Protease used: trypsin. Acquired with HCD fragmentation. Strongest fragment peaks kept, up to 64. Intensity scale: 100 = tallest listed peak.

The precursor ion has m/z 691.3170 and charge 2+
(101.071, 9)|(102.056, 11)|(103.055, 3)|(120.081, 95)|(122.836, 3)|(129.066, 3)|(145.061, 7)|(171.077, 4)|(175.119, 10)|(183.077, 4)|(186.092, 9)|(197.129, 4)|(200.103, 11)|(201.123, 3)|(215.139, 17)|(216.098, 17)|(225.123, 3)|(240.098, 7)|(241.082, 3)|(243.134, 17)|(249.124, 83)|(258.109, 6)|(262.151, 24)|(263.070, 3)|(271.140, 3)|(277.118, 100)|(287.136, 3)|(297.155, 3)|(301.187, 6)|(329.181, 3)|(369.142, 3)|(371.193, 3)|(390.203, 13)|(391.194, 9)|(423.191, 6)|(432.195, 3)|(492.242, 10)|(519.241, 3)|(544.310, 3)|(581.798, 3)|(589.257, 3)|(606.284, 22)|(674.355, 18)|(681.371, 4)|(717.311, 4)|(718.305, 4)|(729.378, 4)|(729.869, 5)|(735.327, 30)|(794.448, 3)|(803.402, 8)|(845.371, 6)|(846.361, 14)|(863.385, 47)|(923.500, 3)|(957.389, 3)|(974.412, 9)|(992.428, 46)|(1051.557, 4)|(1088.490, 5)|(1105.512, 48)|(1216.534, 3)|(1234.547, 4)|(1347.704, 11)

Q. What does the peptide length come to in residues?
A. Residue count: 11.

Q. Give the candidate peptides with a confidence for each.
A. {"FELEQENTESR": 0.99}

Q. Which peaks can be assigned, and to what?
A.
  101.07 immonium Q
  102.06 immonium E
  120.08 immonium F
  175.12 y_1
  215.14 int. EL-CO
  216.10 int. NT
  225.12 int. EL-H2O
  240.10 int. EQ-H2O
  243.13 int. EL
  249.12 a_2
  258.11 int. EQ
  262.15 y_2
  277.12 b_2
  371.19 int. LEQ
  390.20 b_3
  391.19 y_3
  423.19 y_7-H2O(2+)
  432.20 y_7(2+)
  492.24 y_4
  519.24 b_4
  589.26 y_5-NH3
  606.28 y_5
  717.31 y_6-H2O
  718.31 y_6-NH3
  735.33 y_6
  845.37 y_7-H2O
  846.36 y_7-NH3
  863.39 y_7
  974.41 b_8-NH3
  992.43 y_8
  1088.49 y_9-NH3
  1105.51 y_9
  1216.53 y_10-H2O
  1234.55 y_10

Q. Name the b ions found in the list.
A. b2, b3 and b4.

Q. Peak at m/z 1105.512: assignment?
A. m/z 1105.512, ion y_9, the last 9 residues (LEQENTESR), charge 1+.

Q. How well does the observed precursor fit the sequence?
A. Calculation gives m/z 691.3151, hence an error of +2.7 ppm.

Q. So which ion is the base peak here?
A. At m/z 277.118: b_2, corresponding to the first 2 residues (FE), charge 1+.